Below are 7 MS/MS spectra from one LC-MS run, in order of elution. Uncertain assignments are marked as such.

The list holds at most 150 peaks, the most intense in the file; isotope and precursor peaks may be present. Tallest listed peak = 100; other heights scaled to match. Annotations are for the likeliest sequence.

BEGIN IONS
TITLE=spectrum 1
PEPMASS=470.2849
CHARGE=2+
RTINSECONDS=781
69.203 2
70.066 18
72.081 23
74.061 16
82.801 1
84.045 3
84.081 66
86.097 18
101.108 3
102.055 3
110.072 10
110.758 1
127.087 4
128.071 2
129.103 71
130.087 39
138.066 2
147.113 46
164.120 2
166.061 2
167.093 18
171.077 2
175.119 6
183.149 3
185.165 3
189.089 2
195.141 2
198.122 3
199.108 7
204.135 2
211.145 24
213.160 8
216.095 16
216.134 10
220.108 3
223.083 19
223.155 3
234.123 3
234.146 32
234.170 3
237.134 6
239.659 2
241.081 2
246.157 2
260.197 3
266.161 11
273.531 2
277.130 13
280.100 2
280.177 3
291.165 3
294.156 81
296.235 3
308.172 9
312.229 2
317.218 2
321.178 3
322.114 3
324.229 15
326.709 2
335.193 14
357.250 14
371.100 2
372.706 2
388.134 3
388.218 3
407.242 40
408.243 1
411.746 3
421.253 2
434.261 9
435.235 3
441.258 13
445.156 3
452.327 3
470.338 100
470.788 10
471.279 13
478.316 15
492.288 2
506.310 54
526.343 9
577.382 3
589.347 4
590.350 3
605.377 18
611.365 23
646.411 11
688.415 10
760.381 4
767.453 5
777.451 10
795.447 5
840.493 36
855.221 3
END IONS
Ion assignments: 147.113: y(1)+, 234.146: y(2)+, 335.193: y(3)+, 434.261: y(4)+, 646.411: y(6)+, 840.493: y(7)+, 294.156: b(2)+, 407.242: b(3)+, 506.310: b(4)+, 605.377: b(5)+, 129.103: y(1)-H2O+, 130.087: y(1)-NH3+, 216.134: y(2)-H2O+, 411.746: y(7)-H2O++, 688.415: b(6)-H2O+, 266.161: a(2)+, 478.316: a(4)+, 577.382: a(5)+, 171.077: internal TS-H2O, 185.165: internal IV-CO, 189.089: internal TS, 213.160: internal IV, 280.177: internal H(+57.02)I-CO, 308.172: internal H(+57.02)I, 312.229: internal IVV, 72.081: V immonium, 74.061: T immonium, 84.081: K-NH3 immonium, 86.097: L/I immonium, 101.108: K immonium, 110.072: H immonium, 408.243: b(3)+ isotope
Match: VH(+57.02)IVVTSK
Conf.: favoured
Competing matches: (+57.02)-VHIVVTSK - outside chance

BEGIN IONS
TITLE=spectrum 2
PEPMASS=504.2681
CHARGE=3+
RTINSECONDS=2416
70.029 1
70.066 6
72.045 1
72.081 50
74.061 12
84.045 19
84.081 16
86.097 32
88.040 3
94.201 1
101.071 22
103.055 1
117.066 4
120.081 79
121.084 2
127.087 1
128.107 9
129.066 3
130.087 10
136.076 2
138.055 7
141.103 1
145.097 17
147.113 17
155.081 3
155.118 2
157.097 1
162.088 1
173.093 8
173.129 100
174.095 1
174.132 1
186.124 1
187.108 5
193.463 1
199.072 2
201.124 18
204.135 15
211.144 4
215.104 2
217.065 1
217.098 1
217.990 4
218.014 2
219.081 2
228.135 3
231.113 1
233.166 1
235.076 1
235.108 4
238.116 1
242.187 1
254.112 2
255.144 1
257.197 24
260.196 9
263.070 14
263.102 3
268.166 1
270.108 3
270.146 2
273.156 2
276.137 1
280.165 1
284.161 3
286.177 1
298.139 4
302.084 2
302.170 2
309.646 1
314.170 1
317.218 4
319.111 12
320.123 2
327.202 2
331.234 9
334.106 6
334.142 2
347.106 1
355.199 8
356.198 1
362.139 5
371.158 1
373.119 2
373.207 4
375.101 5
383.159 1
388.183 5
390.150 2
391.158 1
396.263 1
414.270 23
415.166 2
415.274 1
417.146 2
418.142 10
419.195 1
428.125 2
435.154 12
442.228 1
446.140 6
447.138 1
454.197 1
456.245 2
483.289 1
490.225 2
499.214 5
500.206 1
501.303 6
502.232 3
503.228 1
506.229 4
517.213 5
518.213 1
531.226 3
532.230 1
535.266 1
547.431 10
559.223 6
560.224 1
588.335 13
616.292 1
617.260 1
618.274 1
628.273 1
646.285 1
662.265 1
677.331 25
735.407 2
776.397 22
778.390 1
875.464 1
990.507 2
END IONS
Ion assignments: 147.113: y(1)+, 74.061: y(1)++, 204.135: y(2)+, 317.218: y(3)+, 414.270: y(4)+, 501.303: y(5)+, 588.335: y(6)+, 735.407: y(7)+, 273.156: b(2)+, 388.183: b(3)+, 776.397: b(6)+, 130.087: y(1)-NH3+, 186.124: y(2)-H2O+, 187.108: y(2)-NH3+, 396.263: y(4)-H2O+, 483.289: y(5)-H2O+, 255.144: b(2)-H2O+, 371.158: b(3)-NH3+, 646.285: b(5)-NH3+, 117.066: a(1)+, 268.166: internal PLG, 355.199: internal SPLG, 391.158: internal DFQ, 419.195: internal FSSP, 70.066: P immonium, 84.045: Q-NH3 immonium, 84.081: K-NH3 immonium, 86.097: L/I immonium, 88.040: D immonium, 101.071: Q immonium, 120.081: F immonium, 121.084: F immonium isotope, 415.274: y(4)+ isotope
Match: (+57.02)-SKDFQLFSSPLGK
Conf.: favoured

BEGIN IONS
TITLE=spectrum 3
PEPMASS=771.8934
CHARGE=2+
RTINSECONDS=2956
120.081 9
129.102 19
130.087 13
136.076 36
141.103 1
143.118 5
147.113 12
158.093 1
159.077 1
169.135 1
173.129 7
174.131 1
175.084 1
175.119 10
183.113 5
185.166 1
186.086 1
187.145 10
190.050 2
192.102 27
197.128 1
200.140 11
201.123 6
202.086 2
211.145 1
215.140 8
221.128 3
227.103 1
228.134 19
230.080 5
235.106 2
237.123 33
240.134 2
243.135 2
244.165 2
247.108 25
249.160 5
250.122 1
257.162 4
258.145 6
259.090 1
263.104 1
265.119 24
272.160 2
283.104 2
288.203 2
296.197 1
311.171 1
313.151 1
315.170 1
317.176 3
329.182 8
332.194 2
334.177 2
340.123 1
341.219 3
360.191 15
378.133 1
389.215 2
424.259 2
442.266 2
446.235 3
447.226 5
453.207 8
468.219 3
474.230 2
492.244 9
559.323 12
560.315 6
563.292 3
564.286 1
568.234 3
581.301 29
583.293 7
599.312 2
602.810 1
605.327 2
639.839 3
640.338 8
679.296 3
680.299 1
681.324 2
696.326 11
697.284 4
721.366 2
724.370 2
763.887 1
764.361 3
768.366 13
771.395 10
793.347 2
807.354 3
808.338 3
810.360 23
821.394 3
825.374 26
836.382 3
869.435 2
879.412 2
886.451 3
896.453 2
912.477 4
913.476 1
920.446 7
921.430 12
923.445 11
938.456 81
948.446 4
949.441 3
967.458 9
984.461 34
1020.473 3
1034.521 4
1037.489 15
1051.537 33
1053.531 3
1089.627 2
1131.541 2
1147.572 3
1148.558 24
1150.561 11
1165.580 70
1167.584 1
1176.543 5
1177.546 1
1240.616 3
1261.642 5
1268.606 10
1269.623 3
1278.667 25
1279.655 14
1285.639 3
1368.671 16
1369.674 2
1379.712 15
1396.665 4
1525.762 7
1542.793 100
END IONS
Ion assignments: 147.113: y(1)+, 332.194: y(3)+, 389.215: y(4)+, 446.235: y(5)+, 559.323: y(6)+, 696.326: y(7)+, 825.374: y(8)+, 938.456: y(9)+, 1051.537: y(10)+, 1165.580: y(11)+, 583.293: y(11)++, 1278.667: y(12)+, 639.839: y(12)++, 1379.712: y(13)+, 265.119: b(2)+, 492.244: b(4)+, 605.327: b(5)+, 984.461: b(8)+, 1268.606: b(12)+, 1396.665: b(13)+, 129.102: y(1)-H2O+, 130.087: y(1)-NH3+, 257.162: y(2)-H2O+, 258.145: y(2)-NH3+, 315.170: y(3)-NH3+, 679.296: y(7)-NH3+, 807.354: y(8)-H2O+, 808.338: y(8)-NH3+, 920.446: y(9)-H2O+, 921.430: y(9)-NH3+, 1034.521: y(10)-NH3+, 1147.572: y(11)-H2O+, 1148.558: y(11)-NH3+, 1261.642: y(12)-NH3+, 247.108: b(2)-H2O+, 360.191: b(3)-H2O+, 474.230: b(4)-H2O+, 237.123: a(2)+, 1240.616: a(12)+, 1368.671: a(13)+, 158.093: internal GQ-CO, 186.086: internal GQ, 187.145: internal TL-CO, 197.128: internal TL-H2O, 200.140: internal LN-CO, 215.140: internal TL, 228.134: internal LN, 243.135: internal LE, 311.171: internal TLN-H2O, 329.182: internal TLN, 341.219: internal LNI, 442.266: internal TLNI, 136.076: Y immonium, 680.299: y(7)-NH3+ isotope, 1369.674: a(13)+ isotope
Match: YTLNILEDIGGGQK with a sodium ion in place of a proton (+21.982 Da) (unlocalised)
Conf.: probable

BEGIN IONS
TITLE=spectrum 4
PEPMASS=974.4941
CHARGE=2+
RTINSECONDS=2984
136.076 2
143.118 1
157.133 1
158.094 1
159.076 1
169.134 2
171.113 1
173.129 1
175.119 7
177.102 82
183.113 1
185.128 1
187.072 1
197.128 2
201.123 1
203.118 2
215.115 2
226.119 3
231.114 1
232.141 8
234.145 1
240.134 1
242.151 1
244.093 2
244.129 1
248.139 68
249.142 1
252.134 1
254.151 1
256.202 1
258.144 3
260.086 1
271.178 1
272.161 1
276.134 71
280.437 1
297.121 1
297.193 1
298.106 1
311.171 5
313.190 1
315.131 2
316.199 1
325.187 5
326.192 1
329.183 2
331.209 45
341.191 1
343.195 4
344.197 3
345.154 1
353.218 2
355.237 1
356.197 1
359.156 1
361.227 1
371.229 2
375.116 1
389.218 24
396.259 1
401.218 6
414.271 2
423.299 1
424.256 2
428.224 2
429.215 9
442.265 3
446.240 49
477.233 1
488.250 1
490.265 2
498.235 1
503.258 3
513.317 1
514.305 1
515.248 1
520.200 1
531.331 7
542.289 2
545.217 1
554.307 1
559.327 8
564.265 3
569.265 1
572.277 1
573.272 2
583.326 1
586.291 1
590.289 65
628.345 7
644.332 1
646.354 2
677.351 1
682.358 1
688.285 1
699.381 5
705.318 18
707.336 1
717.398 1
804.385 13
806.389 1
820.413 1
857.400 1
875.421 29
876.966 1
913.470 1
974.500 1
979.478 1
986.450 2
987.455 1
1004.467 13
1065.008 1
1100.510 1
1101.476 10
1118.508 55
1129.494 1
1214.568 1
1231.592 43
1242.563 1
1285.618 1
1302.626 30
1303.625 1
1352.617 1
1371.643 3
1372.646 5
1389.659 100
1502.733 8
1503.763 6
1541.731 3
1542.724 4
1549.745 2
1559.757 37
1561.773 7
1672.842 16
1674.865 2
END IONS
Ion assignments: 175.119: y(1)+, 232.141: y(2)+, 331.209: y(3)+, 503.258: y(5)+, 590.289: y(6)+, 705.318: y(7)+, 804.385: y(8)+, 875.421: y(9)+, 1004.467: y(10)+, 1118.508: y(11)+, 1231.592: y(12)+, 1302.626: y(13)+, 1389.659: y(14)+, 1559.757: y(16)+, 1672.842: y(17)+, 276.134: b(2)+, 389.218: b(3)+, 446.240: b(4)+, 559.327: b(5)+, 646.354: b(6)+, 717.398: b(7)+, 158.094: y(1)-NH3+, 215.115: y(2)-NH3+, 428.224: y(4)-H2O+, 572.277: y(6)-H2O+, 688.285: y(7)-NH3+, 986.450: y(10)-H2O+, 1101.476: y(11)-NH3+, 1214.568: y(12)-NH3+, 1371.643: y(14)-H2O+, 1372.646: y(14)-NH3+, 628.345: b(6)-H2O+, 699.381: b(7)-H2O+, 177.102: a(1)+, 248.139: a(2)+, 361.227: a(3)+, 531.331: a(5)+, 143.118: internal LG-CO, 157.133: internal AL-CO, 159.076: internal SA, 171.113: internal LG, 173.129: internal IS-CO, 183.113: internal IS-H2O, 185.128: internal AL, 201.123: internal IS, 240.134: internal GIS-H2O, 242.151: internal ALG, 244.093: internal NE, 254.151: internal ISA-H2O, 258.144: internal GIS, 260.086: internal DSG, 272.161: internal ISA, 297.121: internal NEA-H2O, 315.131: internal NEA, 329.183: internal GISA, 355.237: internal ALGI, 359.156: internal VDSG, 371.229: internal LGIS, 375.116: internal DSGD, 249.142: a(2)+ isotope, 987.455: y(10)-H2O+ isotope, 1303.625: y(13)+ isotope
Match: (+57.02)-FALGISAINEAVDSGDVGR
Conf.: favoured

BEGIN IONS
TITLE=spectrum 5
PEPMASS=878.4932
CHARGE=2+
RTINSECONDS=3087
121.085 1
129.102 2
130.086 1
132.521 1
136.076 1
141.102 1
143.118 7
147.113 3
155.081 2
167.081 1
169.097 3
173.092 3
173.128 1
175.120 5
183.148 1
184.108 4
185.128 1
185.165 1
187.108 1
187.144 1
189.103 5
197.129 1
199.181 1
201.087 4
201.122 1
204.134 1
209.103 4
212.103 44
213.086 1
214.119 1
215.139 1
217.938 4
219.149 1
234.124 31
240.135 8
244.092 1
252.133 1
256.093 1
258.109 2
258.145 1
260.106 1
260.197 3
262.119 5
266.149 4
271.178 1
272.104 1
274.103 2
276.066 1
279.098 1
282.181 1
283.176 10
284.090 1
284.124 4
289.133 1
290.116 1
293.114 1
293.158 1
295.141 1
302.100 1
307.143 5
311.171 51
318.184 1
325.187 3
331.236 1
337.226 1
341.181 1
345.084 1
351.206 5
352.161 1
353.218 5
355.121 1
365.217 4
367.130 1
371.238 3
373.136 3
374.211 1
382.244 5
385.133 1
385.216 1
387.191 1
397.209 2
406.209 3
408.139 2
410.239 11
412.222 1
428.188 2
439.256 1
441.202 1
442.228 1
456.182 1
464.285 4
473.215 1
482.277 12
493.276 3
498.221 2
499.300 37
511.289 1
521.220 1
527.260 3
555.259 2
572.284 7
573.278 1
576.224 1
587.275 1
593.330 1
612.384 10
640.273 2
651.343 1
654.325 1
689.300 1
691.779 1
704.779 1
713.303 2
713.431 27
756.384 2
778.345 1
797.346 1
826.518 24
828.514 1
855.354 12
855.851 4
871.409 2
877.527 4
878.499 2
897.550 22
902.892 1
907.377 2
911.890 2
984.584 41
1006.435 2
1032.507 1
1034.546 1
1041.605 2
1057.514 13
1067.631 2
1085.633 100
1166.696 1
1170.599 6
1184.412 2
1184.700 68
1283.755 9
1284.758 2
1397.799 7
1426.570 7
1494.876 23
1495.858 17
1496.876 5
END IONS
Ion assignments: 175.120: y(1)+, 499.300: y(4)+, 612.384: y(5)+, 713.431: y(6)+, 826.518: y(7)+, 897.550: y(8)+, 984.584: y(9)+, 1085.633: y(10)+, 1184.700: y(11)+, 1494.876: y(14)+, 262.119: b(2)+, 473.215: b(4)+, 572.284: b(5)+, 271.178: y(2)-NH3+, 385.216: y(3)-NH3+, 482.277: y(4)-NH3+, 1067.631: y(10)-H2O+, 1166.696: y(11)-H2O+, 555.259: b(5)-NH3+, 654.325: b(6)-NH3+, 234.124: a(2)+, 173.128: internal VT-CO, 184.108: internal PN-CO, 185.128: internal AI, 187.144: internal IT-CO, 197.129: internal IT-H2O, 201.122: internal VT, 212.103: internal PN, 214.119: internal NV, 215.139: internal IT, 311.171: internal PNV, 325.187: internal LPN, 410.239: internal PNVV, 511.289: internal PNVVT
Match: (+57.02)-GFPNVVTSAITLPNIR
Conf.: uncertain

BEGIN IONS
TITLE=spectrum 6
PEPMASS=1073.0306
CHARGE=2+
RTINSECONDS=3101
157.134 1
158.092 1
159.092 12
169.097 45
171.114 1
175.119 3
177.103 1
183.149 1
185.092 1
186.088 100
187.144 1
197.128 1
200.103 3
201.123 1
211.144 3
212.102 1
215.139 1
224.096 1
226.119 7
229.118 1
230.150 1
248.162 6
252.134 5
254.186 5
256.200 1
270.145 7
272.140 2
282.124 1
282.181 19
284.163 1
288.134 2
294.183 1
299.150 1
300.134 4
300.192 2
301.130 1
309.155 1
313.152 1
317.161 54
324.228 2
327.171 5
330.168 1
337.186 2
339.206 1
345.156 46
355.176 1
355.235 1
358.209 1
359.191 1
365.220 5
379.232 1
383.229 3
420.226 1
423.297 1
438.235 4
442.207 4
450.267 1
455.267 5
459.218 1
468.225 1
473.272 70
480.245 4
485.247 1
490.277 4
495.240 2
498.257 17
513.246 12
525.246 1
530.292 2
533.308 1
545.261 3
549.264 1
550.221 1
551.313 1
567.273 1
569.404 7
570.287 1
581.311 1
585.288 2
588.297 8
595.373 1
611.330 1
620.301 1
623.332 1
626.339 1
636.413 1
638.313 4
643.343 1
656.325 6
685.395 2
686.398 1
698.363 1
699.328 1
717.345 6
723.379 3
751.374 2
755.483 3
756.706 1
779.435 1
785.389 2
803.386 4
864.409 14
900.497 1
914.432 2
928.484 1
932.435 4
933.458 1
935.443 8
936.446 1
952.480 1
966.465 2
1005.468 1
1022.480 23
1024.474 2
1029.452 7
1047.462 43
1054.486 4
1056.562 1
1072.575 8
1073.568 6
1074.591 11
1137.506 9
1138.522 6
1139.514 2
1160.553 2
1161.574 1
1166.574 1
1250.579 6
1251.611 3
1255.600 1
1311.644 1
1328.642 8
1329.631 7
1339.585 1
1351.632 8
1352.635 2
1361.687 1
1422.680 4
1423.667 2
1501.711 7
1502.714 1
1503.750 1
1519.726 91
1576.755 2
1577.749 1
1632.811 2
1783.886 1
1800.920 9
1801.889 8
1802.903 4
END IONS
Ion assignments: 248.162: y(2)+, 473.272: y(4)+, 588.297: y(5)+, 717.345: y(6)+, 864.409: y(7)+, 935.443: y(8)+, 1022.480: y(9)+, 1137.506: y(10)+, 1250.579: y(11)+, 1351.632: y(12)+, 1422.680: y(13)+, 1519.726: y(14)+, 1632.811: y(15)+, 1800.920: y(17)+, 345.156: b(2)+, 442.207: b(3)+, 513.246: b(4)+, 626.339: b(5)+, 723.379: b(6)+, 230.150: y(2)-H2O+, 358.209: y(3)-H2O+, 359.191: y(3)-NH3+, 455.267: y(4)-H2O+, 570.287: y(5)-H2O+, 699.328: y(6)-H2O+, 1005.468: y(9)-NH3+, 1501.711: y(14)-H2O+, 751.374: y(14)-H2O++, 1783.886: y(17)-NH3+, 495.240: b(4)-H2O+, 317.161: a(2)+, 485.247: a(4)+, 169.097: internal PA, 183.149: internal LP-CO, 187.144: internal TL-CO, 197.128: internal TL-H2O, 201.123: internal LD-CO, 211.144: internal LP, 215.139: internal TL, 226.119: internal PQ, 229.118: internal LD, 252.134: internal PAT-H2O, 270.145: internal PAT, 282.181: internal PAL, 330.168: internal TLD, 355.176: internal WPA, 379.232: internal PALP, 383.229: internal LPAT, 498.257: internal PATLD, 585.288: internal PATLDS, 159.092: W immonium, 936.446: y(8)+ isotope, 1352.635: y(12)+ isotope, 1502.714: y(14)-H2O+ isotope
Match: (+57.02)-TWPALPATLDSAFEDPQTK
Conf.: favoured

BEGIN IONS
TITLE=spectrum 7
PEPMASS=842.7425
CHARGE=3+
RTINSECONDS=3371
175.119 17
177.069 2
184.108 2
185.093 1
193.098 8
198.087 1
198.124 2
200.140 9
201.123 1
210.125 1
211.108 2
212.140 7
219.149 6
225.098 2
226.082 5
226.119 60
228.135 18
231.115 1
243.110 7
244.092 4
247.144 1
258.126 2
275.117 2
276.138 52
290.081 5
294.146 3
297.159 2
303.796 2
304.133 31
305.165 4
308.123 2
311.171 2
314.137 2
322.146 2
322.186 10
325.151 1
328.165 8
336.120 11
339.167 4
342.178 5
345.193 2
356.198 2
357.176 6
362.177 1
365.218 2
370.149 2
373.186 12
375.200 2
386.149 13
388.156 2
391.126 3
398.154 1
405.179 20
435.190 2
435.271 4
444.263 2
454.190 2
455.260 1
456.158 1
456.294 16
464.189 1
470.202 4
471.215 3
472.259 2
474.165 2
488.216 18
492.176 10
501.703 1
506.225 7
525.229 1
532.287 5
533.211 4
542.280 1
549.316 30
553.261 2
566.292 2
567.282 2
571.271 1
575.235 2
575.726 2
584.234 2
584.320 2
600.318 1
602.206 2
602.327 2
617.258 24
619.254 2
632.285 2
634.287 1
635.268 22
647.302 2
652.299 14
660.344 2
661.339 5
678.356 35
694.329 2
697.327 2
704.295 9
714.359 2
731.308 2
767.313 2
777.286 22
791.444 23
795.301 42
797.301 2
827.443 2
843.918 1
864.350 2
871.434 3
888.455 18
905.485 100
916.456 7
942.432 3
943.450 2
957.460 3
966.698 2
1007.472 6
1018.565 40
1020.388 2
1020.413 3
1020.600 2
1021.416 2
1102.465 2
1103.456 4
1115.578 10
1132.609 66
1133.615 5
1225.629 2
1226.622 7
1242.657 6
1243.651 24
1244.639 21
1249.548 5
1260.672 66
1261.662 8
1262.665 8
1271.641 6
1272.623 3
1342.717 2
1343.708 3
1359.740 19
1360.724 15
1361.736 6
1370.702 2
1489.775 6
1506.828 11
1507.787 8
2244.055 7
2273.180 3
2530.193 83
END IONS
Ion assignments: 175.119: y(1)+, 322.186: y(2)+, 435.271: y(3)+, 549.316: y(4)+, 678.356: y(5)+, 791.444: y(6)+, 905.485: y(7)+, 1018.565: y(8)+, 1132.609: y(9)+, 1260.672: y(10)+, 1359.740: y(11)+, 1506.828: y(12)+, 304.133: b(2)+, 405.179: b(3)+, 506.225: b(4)+, 635.268: b(5)+, 795.301: b(6)+, 1020.413: b(8)+, 305.165: y(2)-NH3+, 532.287: y(4)-NH3+, 660.344: y(5)-H2O+, 661.339: y(5)-NH3+, 888.455: y(7)-NH3+, 1115.578: y(9)-NH3+, 1242.657: y(10)-H2O+, 1243.651: y(10)-NH3+, 1342.717: y(11)-NH3+, 1489.775: y(12)-NH3+, 488.216: b(4)-H2O+, 571.271: b(5)-CH4SO+, 617.258: b(5)-H2O+, 731.308: b(6)-CH4SO+, 777.286: b(6)-H2O+, 177.069: a(1)+, 276.138: a(2)+, 198.124: internal PQ-CO, 200.140: internal VQ-CO, 201.123: internal VT, 219.149: internal FV-CO, 226.082: internal EN-H2O, 226.119: internal PQ, 228.135: internal VQ, 243.110: internal QN, 244.092: internal EN, 247.144: internal FV, 290.081: internal EC(+57.02), 339.167: internal NIE-H2O, 342.178: internal VQN, 357.176: internal NIE, 373.186: internal PQF, 375.200: internal QFV, 386.149: internal C(+57.02)PQ, 391.126: internal TEC(+57.02), 455.260: internal VQNI, 472.259: internal PQFV, 492.176: internal TTEC(+57.02), 600.318: internal PQFVQ, 714.359: internal PQFVQN, 1021.416: b(8)+ isotope, 1133.615: y(9)+ isotope
Match: (+57.02)-M(+15.99)VTTEC(+57.02)PQFVQNINIENLFR
Conf.: favoured

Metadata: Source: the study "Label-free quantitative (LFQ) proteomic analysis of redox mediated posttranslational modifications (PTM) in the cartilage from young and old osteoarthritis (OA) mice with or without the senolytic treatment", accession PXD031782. The sample was prepared from Mus musculus. The study asks whether intra-articular senolytic treatment (UBX0101, a p53/MDM2 interaction inhibitor) changes oxidative post-translational modifications (advanced glycation and lipoxidation end products) and protein abundance in knee joint cartilage of young and aged mice with surgically induced osteoarthritis. Young (10 week) and aged (19 month) male mice received anterior cruciate ligament transection and then vehicle or UBX0101 injections, and cartilage proteins were analysed by label-free proteomics. Recorded for this sample: strain: C57BL/6; material: knee joint cartilage; health: osteoarthritis (anterior cruciate ligament transection). Digest: trypsin. The mass spectrometer was Q Exactive HF.